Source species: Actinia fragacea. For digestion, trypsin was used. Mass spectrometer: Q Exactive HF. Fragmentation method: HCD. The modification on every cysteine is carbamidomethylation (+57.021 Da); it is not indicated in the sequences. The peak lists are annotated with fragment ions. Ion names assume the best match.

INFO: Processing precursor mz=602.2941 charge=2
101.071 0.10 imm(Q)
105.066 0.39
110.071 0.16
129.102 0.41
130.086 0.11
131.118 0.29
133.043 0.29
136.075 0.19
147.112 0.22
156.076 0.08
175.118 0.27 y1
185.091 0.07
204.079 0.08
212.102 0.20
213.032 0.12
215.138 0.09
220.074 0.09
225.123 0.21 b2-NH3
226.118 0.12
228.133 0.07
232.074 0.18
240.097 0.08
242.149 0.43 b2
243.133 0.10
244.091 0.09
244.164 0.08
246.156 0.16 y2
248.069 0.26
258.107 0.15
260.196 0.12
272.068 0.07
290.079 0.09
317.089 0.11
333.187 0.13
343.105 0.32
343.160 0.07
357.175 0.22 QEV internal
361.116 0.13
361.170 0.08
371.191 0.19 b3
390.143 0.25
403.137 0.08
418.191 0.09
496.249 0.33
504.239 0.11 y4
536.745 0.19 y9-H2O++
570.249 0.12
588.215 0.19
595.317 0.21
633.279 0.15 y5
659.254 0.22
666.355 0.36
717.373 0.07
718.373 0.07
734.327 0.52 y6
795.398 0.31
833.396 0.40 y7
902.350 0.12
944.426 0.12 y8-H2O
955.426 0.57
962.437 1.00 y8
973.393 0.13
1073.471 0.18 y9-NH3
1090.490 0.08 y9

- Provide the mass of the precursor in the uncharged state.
  1202.574 Da, from (m/z − 1.00728) × 2.

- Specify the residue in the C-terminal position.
  The residue is arginine (R).

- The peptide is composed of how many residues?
  It contains 10 residues.

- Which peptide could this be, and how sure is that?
  IQEVTEEEAR (prob. 0.99)

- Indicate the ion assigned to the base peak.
  m/z 962.437 is assigned as y8, that is, the last 8 residues (EVTEEEAR), charge 1+.

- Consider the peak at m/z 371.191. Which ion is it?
  m/z 371.191 corresponds to b3, i.e. the first 3 residues (IQE), charge 1+.

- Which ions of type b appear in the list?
  b2 and b3.

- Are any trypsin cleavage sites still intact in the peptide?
  None present.